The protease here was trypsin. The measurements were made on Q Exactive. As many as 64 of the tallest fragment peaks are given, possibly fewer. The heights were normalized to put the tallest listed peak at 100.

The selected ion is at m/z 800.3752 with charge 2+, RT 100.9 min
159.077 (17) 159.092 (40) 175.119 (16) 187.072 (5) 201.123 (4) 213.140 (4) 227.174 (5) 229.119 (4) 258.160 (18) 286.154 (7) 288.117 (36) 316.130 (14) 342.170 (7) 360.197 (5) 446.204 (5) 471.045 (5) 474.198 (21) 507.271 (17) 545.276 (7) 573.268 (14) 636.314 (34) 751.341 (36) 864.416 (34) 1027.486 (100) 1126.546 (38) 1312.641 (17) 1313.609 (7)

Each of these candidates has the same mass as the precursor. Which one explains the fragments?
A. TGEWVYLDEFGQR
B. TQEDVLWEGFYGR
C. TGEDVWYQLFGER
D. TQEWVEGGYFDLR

A. Tally of matched b and y ions: 13 for A, 3 for B, 4 for C and 1 for D.

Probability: 99%
Annotated peaks:
- b2, 159.077
- imm W, 159.092
- y1, 175.119
- int. GE, 187.072
- int. LD-CO, 201.123
- int. LD, 229.119
- y2-NH3, 286.154
- b3, 288.117
- int. EW, 316.130
- y3, 360.197
- a4, 446.204
- b4, 474.198
- y4, 507.271
- a5, 545.276
- b5, 573.268
- y5, 636.314
- y6, 751.341
- y7, 864.416
- y8, 1027.486
- y9, 1126.546
- y10, 1312.641